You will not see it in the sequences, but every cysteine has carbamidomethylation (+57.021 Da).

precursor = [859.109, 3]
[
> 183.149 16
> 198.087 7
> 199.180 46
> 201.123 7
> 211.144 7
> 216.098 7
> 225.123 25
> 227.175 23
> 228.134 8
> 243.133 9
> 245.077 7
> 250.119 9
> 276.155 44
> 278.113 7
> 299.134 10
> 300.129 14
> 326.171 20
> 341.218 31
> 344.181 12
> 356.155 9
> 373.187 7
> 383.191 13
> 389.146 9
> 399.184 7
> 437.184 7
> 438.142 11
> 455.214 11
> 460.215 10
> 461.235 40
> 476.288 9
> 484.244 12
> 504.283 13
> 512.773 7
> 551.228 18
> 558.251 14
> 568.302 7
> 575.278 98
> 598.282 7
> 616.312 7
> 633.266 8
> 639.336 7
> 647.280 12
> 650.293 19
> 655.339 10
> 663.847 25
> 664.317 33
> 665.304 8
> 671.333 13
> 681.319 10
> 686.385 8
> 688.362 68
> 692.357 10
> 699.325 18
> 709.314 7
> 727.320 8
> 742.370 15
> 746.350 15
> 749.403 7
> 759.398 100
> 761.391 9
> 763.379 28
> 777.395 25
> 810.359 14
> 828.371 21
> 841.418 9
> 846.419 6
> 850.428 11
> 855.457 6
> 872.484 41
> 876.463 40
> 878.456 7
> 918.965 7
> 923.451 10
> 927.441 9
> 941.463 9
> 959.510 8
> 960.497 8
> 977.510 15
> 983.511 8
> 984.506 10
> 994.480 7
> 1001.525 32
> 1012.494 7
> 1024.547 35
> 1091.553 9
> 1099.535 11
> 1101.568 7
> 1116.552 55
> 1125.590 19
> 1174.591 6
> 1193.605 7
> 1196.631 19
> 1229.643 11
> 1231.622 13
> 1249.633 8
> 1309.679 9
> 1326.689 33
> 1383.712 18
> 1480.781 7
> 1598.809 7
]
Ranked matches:
* LINYCLVTGGTGPLDELAINGQKE	99%
Explained intensity: 72%
Measured neutral mass: 2574.305 Da
Fragment assignments: [(759.398, "y7"), (575.278, "y5"), (688.362, "y6"), (1116.552, "y10"), (199.180, "a2"), (276.155, "y2"), (872.484, "y8"), (876.463, "b7"), (461.235, "y4"), (1326.689, "y12"), (664.317, "b5"), (1001.525, "y9"), (341.218, "b3"), (777.395, "b6"), (663.847, "y12^2+"), (225.123, "internal EL-18"), (227.175, "b2"), (326.171, "internal PLD"), (551.228, "internal INYC"), (1383.712, "y13"), (183.149, "internal PL-28"), (977.510, "b8"), (742.370, "y7-17"), (558.251, "y5-17"), (300.129, "internal NGQ"), (671.333, "y6-17"), (383.191, "internal GPLD"), (504.283, "b4"), (1231.622, "y23^2+"), (647.280, "b5-17"), (1229.643, "y11"), (438.142, "internal NYC"), (850.428, "y17^2+"), (455.214, "internal PLDE"), (1099.535, "y10-17"), (655.339, "y12-17^2+"), (984.506, "y9-17"), (692.357, "y13^2+"), (841.418, "y17-18^2+"), (250.119, "internal NY-28"), (243.133, "internal EL"), (1091.553, "b10"), (476.288, "a4"), (228.134, "internal IN"), (1249.633, "b12"), (983.511, "y9-18"), (198.087, "internal TGG-18"), (211.144, "internal PL"), (1598.809, "y16"), (639.336, "internal PLDELA"), (245.077, "internal DE"), (437.184, "internal YCL"), (201.123, "internal VT"), (278.113, "internal NY"), (749.403, "a6"), (216.098, "internal TGG"), (855.457, "y8-17"), (1174.591, "b11-18")]

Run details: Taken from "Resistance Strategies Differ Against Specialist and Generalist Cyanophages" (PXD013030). Sample details: organism: Synechococcus; treatment: cyanophage infection. Protease: trypsin. Setup: Q Exactive, HCD.